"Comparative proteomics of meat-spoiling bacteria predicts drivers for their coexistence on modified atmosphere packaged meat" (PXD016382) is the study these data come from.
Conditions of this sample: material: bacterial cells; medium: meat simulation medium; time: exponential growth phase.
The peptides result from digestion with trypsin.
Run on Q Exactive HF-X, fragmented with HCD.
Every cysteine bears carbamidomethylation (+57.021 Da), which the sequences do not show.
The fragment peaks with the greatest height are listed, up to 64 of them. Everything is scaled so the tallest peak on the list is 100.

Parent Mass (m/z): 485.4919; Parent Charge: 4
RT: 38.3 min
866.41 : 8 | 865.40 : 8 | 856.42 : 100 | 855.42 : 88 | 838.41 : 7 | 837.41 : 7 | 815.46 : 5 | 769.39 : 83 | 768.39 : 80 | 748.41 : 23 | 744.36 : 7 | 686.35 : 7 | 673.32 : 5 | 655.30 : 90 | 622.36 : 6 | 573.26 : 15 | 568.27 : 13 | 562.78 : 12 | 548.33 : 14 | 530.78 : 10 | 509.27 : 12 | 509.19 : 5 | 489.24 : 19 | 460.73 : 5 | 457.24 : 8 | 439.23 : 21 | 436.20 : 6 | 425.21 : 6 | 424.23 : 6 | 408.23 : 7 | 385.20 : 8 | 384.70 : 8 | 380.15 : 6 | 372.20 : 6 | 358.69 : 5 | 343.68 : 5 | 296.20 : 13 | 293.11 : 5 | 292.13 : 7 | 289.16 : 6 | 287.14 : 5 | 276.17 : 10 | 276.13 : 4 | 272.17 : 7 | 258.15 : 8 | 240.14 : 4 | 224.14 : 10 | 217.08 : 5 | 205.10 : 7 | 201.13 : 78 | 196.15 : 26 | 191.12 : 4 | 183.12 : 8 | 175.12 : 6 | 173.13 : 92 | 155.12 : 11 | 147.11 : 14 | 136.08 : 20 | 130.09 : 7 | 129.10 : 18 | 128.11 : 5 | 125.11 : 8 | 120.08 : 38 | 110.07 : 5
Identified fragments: y1 +R 175.12; y3 +GG 289.16; y4 +M(+15.99) 436.20; y5 +H 573.26; y5²⁺ 287.14; y6 +L 686.35; y6²⁺ 343.68; y7²⁺ +Y 425.21; y8²⁺ +A 460.73; y9²⁺ +G 489.24; y10²⁺ +F 562.78; b2 +VT 201.13; b6 673.32; b7 +A 744.36; y4-CH4SO 372.20; y5-CH4SO 509.27; y9-CH4SO²⁺ 457.24; y10-CH4SO²⁺ 530.78; b2-H2O 183.12; a2 173.13; int GAY 292.13; imm H 110.07; imm F 120.08; imm Y 136.08
Best match: VTKDDNAAFGAYLHM(+15.99)GGR, probability 99%
Modifications: oxidation on M15 | Elemental formula: C83H127N25O27S | Intensity explained: 34% | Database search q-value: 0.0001 | Protein: Elongation factor Ts (tsf, A0A2R8A0E4) | Position in protein: 144-161 | Species: Carnobacterium divergens | Neutral mass: 1937.938 Da